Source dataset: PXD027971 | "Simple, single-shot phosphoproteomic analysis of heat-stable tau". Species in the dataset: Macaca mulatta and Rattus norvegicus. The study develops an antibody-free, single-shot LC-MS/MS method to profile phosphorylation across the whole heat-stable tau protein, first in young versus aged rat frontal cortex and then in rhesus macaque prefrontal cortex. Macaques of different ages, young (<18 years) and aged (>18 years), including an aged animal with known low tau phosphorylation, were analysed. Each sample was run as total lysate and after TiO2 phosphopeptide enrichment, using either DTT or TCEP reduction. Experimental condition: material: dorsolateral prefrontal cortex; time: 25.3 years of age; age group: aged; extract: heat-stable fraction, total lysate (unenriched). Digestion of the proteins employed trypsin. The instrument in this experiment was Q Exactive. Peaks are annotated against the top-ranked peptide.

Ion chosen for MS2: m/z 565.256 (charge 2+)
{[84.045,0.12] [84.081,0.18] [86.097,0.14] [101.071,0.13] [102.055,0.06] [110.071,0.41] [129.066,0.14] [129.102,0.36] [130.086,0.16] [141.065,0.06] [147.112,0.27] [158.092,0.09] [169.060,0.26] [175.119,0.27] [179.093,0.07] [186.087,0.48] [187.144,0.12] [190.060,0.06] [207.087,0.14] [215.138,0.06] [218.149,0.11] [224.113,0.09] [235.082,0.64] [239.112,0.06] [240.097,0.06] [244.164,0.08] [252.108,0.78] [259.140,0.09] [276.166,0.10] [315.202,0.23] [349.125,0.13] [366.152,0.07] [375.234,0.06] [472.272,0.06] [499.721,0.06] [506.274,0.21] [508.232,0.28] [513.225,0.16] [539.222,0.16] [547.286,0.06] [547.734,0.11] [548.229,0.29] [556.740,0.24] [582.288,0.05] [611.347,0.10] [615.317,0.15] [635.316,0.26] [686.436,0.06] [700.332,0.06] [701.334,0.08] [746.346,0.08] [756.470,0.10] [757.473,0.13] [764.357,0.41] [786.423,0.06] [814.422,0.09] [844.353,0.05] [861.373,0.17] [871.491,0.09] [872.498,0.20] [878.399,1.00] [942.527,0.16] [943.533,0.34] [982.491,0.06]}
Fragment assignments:
imm(E-H2O)	84.045
imm(E)	102.055
imm(H)	110.071
y1-NH3	158.092
y1	175.119
a2	224.113
b2-NH3	235.082
b2	252.108
y2-NH3	259.140
y2	276.166
b3-NH3	349.125
b3	366.152
y3	375.234
y8-NH3++	499.721
y4	506.274
y8++	508.232
precursor-NH3++	556.740
y5	635.316
y6-H2O	746.346
y6	764.357
y7-NH3	861.373
y7	878.399
Potential peptides:
1) NHNEEMVTR (prob. 99%)
PTMs: none | Formula: C44H72N16O17S | Bond coverage: 8 of 8 | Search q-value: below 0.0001 | Precursor neutral mass: 1128.497 Da | Stretches of unproven order: none